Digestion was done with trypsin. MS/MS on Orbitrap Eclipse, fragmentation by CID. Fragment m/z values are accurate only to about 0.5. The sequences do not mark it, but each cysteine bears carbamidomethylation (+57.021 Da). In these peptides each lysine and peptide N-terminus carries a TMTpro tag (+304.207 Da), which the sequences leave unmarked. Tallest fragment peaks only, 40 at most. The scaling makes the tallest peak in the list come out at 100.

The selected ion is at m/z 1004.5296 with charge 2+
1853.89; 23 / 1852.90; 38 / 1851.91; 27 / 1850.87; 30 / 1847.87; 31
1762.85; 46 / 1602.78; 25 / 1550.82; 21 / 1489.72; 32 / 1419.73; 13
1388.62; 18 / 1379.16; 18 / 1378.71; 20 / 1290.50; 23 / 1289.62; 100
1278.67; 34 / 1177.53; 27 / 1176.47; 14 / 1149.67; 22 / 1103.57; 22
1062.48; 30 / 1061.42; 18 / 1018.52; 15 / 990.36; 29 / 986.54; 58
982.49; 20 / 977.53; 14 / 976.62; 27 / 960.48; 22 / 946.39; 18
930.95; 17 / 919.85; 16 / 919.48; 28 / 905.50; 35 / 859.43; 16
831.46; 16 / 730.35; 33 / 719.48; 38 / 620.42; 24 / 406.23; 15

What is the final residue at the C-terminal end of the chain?
R (arginine).

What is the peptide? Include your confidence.
  TLTVWIMEGTNPDAR: 99%

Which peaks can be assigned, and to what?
{"y7": 730.35, "y8": 859.43, "y9": 990.36, "y10": 1103.57, "y11": 1289.62, "y12": 1388.62, "y13": 1489.72, "y14": 1602.78, "b1": 406.23, "b3": 620.42, "b4": 719.48, "b5": 905.50, "b6": 1018.52, "b7": 1149.67, "b8": 1278.67, "b11": 1550.82, "b13": 1762.85, "y11 isotope": 1290.50}